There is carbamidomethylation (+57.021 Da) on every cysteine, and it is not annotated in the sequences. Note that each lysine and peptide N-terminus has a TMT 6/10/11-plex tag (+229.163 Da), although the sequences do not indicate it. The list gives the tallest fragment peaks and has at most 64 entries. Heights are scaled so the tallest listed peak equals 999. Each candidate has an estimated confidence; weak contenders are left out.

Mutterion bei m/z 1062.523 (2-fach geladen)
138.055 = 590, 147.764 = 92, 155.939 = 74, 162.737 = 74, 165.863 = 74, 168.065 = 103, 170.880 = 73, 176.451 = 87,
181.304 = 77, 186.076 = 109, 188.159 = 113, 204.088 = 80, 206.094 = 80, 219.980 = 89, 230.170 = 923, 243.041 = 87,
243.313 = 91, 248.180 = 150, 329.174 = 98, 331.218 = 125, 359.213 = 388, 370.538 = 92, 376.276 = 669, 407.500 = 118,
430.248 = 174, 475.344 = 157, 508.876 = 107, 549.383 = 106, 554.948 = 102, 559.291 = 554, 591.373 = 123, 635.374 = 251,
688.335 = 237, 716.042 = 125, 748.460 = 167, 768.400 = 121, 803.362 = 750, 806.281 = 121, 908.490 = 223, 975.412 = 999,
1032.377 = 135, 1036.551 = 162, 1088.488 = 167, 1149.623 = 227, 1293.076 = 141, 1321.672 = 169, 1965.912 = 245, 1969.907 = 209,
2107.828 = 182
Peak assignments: 230.170 intact tag | 331.218 a1 | 359.213 b1 | 376.276 y1 | 430.248 b2 | 475.344 y2 | 559.291 b3 | 635.374 y3 | 688.335 b4 | 748.460 y4 | 803.362 b5 | 908.490 y5 | 975.412 b7 | 1036.551 y6 | 1088.488 b8 | 1149.623 y7 | 1321.672 y9
Call: EAEEDGDLQCLCVK
Confidence in the match: confident
Molecular formula: C82[13C]8H148N20[15N]2O32S2
Share of listed intensity explained: 61%
Backbone bonds with an ion: 12 of 13
Precursor neutral mass: 2123.031 Da
Residues the ladder does not order: G6-D7

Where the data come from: The sample analysed here came from Homo sapiens. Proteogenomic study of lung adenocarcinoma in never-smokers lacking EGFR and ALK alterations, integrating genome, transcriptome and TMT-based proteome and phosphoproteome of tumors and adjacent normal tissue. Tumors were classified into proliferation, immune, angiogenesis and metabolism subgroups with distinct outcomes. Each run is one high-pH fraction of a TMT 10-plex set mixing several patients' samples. Experimental condition: material: lung tissue; clinical group: never-smoker lung adenocarcinoma without EGFR or ALK alteration; extract: tryptic peptides, high-pH reversed-phase fraction, global proteome; fraction: 10. Enzyme used for proteolysis: trypsin. Instrument: Q Exactive (fragmentation by HCD).